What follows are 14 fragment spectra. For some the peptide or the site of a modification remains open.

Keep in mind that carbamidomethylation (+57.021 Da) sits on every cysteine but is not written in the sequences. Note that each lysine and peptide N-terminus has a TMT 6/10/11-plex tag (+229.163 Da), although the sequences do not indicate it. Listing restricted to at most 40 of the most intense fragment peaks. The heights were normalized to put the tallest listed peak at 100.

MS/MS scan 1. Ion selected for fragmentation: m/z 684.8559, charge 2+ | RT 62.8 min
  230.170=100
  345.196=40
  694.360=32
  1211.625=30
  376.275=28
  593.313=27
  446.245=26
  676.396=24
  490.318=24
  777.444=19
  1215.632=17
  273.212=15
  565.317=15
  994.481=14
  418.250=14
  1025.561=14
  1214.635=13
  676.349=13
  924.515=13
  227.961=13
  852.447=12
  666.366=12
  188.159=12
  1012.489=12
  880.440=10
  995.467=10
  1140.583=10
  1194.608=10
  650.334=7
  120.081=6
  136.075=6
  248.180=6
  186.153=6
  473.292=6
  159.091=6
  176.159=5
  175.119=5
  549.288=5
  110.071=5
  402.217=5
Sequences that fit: no peptide assigned

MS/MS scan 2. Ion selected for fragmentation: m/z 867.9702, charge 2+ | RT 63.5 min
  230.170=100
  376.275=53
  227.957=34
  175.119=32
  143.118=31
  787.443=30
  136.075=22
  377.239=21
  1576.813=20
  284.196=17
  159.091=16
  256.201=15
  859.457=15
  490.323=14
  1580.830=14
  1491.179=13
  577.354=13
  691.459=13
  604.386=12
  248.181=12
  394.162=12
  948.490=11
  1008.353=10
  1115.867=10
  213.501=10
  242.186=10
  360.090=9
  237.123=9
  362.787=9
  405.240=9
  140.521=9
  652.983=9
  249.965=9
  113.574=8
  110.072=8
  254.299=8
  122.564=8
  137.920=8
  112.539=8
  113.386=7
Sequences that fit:
* FLSAQGDQLGAVGSR | moderate, 75%
Fragment annotation:
  230.170 intact tag
  175.119 y1
  787.443 y8
  377.239 b1
  859.457 p-NH3++
  490.323 b2
  577.354 b3
  948.490 b7

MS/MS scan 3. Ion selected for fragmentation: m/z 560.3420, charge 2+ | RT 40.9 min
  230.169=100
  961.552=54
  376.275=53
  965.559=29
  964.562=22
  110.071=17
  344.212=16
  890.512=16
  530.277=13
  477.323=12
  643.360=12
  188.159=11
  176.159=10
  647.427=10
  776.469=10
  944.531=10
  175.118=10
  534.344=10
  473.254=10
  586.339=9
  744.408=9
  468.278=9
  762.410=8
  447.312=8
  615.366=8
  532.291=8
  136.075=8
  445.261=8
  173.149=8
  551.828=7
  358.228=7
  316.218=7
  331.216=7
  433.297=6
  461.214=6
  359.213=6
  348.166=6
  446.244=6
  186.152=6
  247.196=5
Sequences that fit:
* AGVESAK | very weak, 35%
* AADVGTK | very weak, 10%
More than one sequence is compatible with the scan.
Fragment annotation (best match):
  230.169 intact tag
  376.275 y1
  534.344 y3
  586.339 b4
  744.408 b6
  447.312 y2
  551.828 p-NH3++
  358.228 b2

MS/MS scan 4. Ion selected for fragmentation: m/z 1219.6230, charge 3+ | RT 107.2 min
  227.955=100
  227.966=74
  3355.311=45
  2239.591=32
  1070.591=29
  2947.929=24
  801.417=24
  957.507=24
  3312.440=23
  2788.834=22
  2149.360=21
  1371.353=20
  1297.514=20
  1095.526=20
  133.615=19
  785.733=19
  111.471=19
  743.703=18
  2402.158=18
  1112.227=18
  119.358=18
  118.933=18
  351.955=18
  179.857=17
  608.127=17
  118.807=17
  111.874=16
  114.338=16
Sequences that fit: none found

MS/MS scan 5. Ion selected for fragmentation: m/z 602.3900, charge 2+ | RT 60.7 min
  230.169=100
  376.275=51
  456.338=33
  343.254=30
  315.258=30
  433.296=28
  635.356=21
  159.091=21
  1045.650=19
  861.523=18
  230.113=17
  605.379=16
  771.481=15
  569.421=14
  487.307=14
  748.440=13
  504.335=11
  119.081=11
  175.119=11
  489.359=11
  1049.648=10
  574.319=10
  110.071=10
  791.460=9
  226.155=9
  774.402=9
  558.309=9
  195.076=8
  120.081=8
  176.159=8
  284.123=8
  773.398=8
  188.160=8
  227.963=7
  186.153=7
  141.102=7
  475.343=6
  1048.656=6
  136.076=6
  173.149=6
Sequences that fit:
* ILISDGK | moderate, 70%
Fragment annotation:
  230.169 intact tag
  376.275 y1
  456.338 b2
  343.254 b1
  315.258 a1
  433.296 y2
  635.356 y4
  861.523 y6
  771.481 b5
  569.421 b3
  748.440 y5

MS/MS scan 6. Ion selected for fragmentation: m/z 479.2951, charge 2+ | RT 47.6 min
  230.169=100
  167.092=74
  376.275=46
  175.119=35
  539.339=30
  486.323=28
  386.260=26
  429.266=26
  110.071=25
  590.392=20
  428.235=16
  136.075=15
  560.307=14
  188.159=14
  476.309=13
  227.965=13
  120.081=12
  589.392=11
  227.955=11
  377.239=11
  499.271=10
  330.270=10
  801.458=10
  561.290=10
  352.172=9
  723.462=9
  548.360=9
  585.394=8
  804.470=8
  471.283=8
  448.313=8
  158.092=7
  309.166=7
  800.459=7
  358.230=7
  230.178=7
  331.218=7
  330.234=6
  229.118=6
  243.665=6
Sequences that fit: unassigned

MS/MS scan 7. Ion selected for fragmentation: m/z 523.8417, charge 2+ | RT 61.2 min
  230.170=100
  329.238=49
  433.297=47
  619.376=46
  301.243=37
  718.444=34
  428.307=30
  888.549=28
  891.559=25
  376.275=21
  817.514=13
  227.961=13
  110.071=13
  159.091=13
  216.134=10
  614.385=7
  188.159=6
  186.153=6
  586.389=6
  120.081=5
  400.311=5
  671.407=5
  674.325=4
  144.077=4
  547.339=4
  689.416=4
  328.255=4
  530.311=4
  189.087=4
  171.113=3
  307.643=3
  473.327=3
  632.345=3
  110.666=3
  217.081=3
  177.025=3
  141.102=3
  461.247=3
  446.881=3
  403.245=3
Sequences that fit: none found

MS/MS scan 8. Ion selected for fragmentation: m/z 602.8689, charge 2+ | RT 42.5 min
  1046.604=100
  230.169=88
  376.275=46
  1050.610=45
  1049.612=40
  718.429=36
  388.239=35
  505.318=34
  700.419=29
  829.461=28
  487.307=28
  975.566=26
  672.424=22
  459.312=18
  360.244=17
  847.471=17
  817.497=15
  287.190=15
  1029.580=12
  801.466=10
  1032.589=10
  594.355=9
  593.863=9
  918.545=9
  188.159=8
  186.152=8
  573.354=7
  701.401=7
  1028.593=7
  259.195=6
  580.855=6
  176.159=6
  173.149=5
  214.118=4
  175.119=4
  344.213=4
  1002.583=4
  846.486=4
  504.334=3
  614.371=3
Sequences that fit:
* GTVNVEK | moderate, 70%
Fragment annotation:
  230.169 intact tag
  376.275 y1
  718.429 y4
  388.239 b2
  505.318 y2
  700.419 b5
  829.461 b6
  487.307 b3
  672.424 a5
  459.312 a3
  360.244 a2
  817.497 y5
  287.190 b1
  801.466 a6
  594.355 p-NH3++
  593.863 p-H2O++
  918.545 y6
  701.401 y4-NH3
  259.195 a1
  214.118 VN internal

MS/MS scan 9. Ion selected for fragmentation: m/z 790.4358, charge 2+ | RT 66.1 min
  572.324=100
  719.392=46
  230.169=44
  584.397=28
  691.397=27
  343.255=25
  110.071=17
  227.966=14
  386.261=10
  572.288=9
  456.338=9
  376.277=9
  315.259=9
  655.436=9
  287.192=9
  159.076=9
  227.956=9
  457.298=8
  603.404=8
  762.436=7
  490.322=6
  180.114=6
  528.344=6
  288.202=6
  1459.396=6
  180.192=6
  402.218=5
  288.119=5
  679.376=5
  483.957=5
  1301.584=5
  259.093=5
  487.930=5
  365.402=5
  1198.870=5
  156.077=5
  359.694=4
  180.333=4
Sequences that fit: no peptide assigned

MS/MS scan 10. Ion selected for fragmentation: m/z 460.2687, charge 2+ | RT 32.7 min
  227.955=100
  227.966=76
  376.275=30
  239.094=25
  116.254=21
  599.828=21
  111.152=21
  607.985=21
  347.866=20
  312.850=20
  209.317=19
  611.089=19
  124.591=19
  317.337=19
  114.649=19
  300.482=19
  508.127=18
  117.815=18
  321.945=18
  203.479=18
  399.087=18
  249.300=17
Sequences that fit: no reliable match

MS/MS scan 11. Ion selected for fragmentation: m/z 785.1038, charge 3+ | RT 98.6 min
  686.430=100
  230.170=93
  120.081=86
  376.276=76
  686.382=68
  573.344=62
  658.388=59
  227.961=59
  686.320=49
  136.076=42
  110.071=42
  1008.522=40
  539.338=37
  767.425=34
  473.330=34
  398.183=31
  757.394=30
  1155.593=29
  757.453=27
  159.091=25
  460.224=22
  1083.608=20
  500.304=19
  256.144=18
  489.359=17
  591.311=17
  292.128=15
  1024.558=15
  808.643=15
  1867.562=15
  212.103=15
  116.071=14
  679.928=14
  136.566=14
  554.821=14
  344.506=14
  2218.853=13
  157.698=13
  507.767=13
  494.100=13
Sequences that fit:
* ITELPWNVFGSINNYK | strong, 90%
Fragment annotation:
  686.430 b4
  230.170 intact tag
  120.081 immonium F
  376.276 y1
  573.344 b3
  136.076 immonium Y
  539.338 y2
  767.425 y4
  398.183 PWN internal
  159.091 immonium W
  1083.608 b7
  292.128 FGS internal
  1024.558 y7

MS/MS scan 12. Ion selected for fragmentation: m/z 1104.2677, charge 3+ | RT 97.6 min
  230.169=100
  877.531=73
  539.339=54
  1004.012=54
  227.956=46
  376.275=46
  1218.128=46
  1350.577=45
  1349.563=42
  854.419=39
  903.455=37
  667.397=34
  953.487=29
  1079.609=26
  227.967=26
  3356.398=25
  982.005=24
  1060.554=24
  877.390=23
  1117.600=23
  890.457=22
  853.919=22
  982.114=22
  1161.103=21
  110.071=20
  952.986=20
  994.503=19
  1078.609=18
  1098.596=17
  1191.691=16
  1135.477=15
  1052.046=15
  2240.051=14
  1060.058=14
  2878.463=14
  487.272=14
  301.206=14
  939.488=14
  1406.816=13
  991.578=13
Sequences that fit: none found

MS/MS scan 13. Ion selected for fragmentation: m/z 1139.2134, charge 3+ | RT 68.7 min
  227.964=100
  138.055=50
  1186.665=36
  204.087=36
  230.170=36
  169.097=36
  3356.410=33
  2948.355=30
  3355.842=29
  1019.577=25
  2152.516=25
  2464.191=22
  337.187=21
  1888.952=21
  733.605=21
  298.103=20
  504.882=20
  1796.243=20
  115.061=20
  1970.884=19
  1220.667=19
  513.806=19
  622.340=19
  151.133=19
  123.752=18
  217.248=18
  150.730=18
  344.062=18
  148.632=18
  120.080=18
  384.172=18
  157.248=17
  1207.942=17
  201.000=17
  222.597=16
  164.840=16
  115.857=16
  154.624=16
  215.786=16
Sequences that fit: unidentified

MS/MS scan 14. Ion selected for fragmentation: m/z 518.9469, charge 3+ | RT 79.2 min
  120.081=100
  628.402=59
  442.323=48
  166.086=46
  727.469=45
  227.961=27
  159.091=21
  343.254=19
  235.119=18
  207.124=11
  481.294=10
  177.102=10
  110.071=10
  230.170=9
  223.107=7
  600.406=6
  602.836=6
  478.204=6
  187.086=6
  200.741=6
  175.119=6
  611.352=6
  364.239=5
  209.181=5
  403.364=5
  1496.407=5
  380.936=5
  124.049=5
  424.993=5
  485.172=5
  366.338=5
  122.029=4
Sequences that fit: no reliable match

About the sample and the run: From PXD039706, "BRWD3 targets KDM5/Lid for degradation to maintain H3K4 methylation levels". Biological source: Drosophila melanogaster. The study asks how the Cul4-DDB1 substrate receptor BRWD3 controls H3K4 methylation in Drosophila. Anti-HA immunoprecipitates from embryos expressing BRWD3-HA and from Oregon-R control embryos (three biological replicates each) were TMT-labelled, pooled and analysed together to find BRWD3 interactors. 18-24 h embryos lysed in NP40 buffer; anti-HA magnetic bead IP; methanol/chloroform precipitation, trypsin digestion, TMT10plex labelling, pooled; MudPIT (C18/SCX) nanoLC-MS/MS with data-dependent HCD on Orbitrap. Digestion: trypsin. The instrument was Orbitrap Fusion, and the fragmentation method was HCD.